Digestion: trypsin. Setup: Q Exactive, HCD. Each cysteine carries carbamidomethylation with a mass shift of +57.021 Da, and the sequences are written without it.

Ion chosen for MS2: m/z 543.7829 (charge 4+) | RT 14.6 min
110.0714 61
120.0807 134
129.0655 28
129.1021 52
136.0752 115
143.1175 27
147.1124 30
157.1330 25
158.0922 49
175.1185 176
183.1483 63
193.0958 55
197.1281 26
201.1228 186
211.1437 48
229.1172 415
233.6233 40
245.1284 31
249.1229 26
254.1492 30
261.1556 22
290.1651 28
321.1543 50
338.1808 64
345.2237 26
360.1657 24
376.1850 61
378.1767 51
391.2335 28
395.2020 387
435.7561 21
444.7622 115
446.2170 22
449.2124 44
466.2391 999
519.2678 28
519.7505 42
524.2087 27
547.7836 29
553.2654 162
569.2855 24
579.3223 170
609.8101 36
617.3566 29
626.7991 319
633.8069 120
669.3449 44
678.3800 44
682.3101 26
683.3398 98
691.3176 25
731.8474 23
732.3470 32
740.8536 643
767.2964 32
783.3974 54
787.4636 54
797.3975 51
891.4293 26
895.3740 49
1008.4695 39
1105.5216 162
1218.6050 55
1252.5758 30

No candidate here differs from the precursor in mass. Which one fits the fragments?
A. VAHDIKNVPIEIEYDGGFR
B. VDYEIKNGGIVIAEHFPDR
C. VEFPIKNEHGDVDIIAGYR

The answer is C, VEFPIKNEHGDVDIIAGYR.

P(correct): 99%
Identified fragments:
175.1185 y_1+
338.1808 y_2+
395.2020 y_3+
466.2391 y_4+
233.6233 y_4++
579.3223 y_5+
290.1651 y_5++
229.1172 b_2+
376.1850 b_3+
547.7836 b_9++
633.8069 b_11++
683.3398 b_12++
740.8536 b_13++
797.3975 b_14++
158.0922 y_1-NH3+
321.1543 y_2-NH3+
378.1767 y_3-NH3+
449.2124 y_4-NH3+
731.8474 b_13-H2O++
732.3470 b_13-NH3++
201.1228 a_2+
129.0655 int AG
183.1483 int PI-CO
211.1437 int PI
245.1284 int FP
110.0714 Imm-H
120.0807 Imm-F
136.0752 Imm-Y